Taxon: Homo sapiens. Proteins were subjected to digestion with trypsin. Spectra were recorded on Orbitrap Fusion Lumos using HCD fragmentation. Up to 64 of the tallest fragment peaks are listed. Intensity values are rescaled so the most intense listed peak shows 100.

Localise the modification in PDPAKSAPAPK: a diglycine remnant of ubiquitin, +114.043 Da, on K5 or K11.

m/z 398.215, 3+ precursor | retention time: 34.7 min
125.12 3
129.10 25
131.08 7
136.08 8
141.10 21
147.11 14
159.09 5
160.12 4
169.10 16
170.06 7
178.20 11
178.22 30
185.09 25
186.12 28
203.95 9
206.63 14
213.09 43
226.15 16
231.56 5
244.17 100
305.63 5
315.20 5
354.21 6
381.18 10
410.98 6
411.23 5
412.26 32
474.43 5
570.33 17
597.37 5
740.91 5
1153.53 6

The ions y2 at 244.17, y4 at 412.26 and y6 at 570.33 fit K5 and not K11. The peptide is PDPAK[GG]SAPAPK; the site is K5.

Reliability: confident
Labelled peaks: 129.10 y1-H2O; 141.10 internal PA-CO; 147.11 y1; 169.10 internal PA; 185.09 a2; 206.63 y4++; 213.09 b2; 226.15 y2-H2O; 244.17 y2; 315.20 y3; 381.18 b4; 411.23 internal PAK[GG]; 412.26 y4; 570.33 y6